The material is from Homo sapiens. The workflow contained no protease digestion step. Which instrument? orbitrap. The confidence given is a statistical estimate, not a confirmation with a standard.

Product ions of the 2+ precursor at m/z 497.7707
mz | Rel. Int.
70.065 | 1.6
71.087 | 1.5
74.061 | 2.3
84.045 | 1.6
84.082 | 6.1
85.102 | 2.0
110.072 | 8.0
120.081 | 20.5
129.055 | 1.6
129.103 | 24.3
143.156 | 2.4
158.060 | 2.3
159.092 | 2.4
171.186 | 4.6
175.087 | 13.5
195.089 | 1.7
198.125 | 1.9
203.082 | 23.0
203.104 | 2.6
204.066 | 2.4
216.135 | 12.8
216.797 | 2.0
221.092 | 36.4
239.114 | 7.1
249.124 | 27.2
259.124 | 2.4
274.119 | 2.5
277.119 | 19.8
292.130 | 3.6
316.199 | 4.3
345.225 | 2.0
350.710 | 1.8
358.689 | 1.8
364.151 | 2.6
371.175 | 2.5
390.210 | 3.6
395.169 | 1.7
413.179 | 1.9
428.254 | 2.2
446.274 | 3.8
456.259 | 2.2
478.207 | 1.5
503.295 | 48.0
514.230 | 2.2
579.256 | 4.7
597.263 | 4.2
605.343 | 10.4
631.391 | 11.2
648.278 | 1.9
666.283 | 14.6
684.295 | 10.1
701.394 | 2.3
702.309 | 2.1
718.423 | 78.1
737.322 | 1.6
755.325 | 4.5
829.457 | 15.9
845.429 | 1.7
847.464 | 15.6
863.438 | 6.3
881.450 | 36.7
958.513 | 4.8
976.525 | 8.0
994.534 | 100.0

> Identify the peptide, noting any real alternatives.
FESKGTGRI (confidence 0.99)

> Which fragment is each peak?
994.534 parent, 718.423 y7, 503.295 y5, 249.124 a2, 120.081 immonium F, 277.119 b2, 829.457 y8-H2O, 847.464 y8, 216.135 internal-SK, 631.391 y6, 863.438 b8, 84.082 immonium K-NH3, 316.199 y6^2+, 446.274 y4, 364.151 b3, 701.394 y7-NH3, 74.061 immonium T, 345.225 y3, 198.125 internal-SK-H2O, 350.710 y7-H2O^2+, 845.429 b8-H2O, 84.045 immonium E-H2O

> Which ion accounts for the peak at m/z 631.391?
It is y6 at m/z 631.391: the last 6 residues (KGTGRI), charge 1+.

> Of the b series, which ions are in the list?
b2, b3 and b8.

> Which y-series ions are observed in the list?
y3, y4, y5, y6, y7 and y8.